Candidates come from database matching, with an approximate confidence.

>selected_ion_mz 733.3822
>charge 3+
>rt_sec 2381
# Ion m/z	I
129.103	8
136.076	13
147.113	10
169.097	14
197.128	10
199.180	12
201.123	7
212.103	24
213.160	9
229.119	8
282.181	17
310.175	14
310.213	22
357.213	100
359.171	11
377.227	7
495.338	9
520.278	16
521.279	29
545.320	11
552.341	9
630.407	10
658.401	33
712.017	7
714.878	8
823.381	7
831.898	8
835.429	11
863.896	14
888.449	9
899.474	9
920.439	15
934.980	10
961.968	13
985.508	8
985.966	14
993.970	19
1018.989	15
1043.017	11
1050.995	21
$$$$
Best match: LDTAQQIVYRNVMLENYK - very likely
Chemical formula: C97H156N26O30S | Calculated mass: 2197.1201 Da | Backbone bonds with an ion: 8 of 17 | Cleavage: one end was not made by the enzyme | Order not fixed by the main ion series: Q6-I7, V8-N16
Annotation: 129.103 [y1-H2O]; 136.076 [imm. Y]; 147.113 [y1]; 201.123 [a2]; 229.119 [b2]; 310.175 [y2]; 714.878 [y11^2+]; 835.429 [y13^2+]; 899.474 [y14^2+]; 934.980 [y15^2+]; 985.508 [y16^2+]; 1043.017 [y17^2+]

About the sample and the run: Setup: Orbitrap Fusion ETD, HCD. Material: synthetic peptides.